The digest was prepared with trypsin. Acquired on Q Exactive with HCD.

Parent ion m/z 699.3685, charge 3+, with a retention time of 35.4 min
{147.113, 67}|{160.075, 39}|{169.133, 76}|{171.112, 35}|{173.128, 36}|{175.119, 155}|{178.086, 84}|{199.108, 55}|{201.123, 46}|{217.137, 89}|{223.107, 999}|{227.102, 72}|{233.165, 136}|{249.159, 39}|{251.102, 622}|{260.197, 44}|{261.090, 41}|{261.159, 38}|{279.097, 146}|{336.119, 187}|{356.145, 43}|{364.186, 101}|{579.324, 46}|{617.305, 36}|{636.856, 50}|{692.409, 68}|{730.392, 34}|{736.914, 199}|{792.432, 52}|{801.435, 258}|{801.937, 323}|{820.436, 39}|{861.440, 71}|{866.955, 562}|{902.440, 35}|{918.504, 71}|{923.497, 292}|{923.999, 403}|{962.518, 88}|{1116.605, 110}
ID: SYIMESLRPTPELSFAVR [firm]
Chemical formula: C94H150N24O28S; Theoretical neutral mass: 2095.0772 Da; Explained intensity: 78%; Bonds covered: 10 of 17; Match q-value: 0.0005; From protein: Phosphoglucomutase (KSV97_02600, A0AAW4MSB0)
Peak identities:
171.112  internal AV
173.128  internal SL-CO
175.119  y1
199.108  internal PT
201.123  internal SL
223.107  a2
227.102  internal PE
251.102  b2
261.090  internal ME
364.186  b3
579.324  y5
636.856  y11++
692.409  y6
736.914  y13++
792.432  y14-H2O++
801.435  y14++
801.937  y14++ 13C
866.955  y15++
918.504  y8
923.497  y16++
923.999  y16++ 13C
1116.605  y10